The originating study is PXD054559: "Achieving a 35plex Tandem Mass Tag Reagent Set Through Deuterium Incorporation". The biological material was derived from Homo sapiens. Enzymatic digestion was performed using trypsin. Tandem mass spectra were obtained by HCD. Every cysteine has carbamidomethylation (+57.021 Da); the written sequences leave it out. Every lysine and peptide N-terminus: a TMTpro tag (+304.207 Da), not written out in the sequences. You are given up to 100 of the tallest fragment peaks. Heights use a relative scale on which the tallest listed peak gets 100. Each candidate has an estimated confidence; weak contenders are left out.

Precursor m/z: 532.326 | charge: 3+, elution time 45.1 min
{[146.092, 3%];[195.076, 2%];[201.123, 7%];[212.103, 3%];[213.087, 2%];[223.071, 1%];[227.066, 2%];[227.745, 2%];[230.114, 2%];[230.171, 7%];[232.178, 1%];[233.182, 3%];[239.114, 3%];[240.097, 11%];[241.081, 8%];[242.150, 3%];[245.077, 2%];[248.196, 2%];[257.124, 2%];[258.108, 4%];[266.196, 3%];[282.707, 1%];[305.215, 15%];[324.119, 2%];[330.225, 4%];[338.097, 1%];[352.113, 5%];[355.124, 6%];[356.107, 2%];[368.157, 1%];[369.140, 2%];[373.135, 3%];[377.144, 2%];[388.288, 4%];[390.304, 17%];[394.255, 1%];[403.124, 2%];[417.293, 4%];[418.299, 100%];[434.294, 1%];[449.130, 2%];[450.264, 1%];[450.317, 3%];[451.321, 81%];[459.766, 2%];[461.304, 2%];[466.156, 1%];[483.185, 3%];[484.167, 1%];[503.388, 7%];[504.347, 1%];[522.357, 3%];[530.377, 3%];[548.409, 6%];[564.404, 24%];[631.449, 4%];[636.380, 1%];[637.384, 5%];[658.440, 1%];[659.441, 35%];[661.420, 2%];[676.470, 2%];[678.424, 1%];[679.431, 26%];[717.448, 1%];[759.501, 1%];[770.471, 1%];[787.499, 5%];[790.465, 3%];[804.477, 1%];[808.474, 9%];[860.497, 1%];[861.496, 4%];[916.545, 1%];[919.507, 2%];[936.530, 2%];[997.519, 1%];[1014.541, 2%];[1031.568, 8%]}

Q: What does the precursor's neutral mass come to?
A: Take the m/z, subtract 1.00728, multiply what remains by 3, and you get 1593.956 Da.

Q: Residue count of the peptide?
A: Its length is 8 residues.

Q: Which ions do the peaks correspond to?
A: 418.299 -> b1 | 451.321 -> y1 | 659.441 -> b3 | 679.431 -> y3 | 564.404 -> y2 | 390.304 -> a1 | 305.215 -> intact tag | 240.097 -> internal QE-H2O | 808.474 -> y4 | 1031.568 -> b6 | 503.388 -> a2 | 355.124 -> internal QED-H2O | 787.499 -> b4 | 631.449 -> a3 | 258.108 -> internal QE | 373.135 -> internal QED | 790.465 -> y4-H2O | 242.150 -> internal IQ | 257.124 -> internal QQ | 1014.541 -> b6-NH3 | 245.077 -> internal ED | 919.507 -> y5-NH3 | 459.766 -> y5-H2O 2+ | 661.420 -> y3-H2O | 227.066 -> internal ED-H2O | 936.530 -> y5 | 230.114 -> internal QE-CO | 770.471 -> b4-NH3 | 916.545 -> b5 | 759.501 -> a4 | 282.707 -> y2 2+ | 434.294 -> y1-NH3

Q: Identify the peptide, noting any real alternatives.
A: LIQQEDIK
Reliability: 0.99
Could also be: nothing close

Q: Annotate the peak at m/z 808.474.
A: The ion observed at m/z 808.474 is y4. It represents the last 4 residues (EDIK), charge 1+.

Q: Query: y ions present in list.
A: y1, y2, y3, y4 and y5.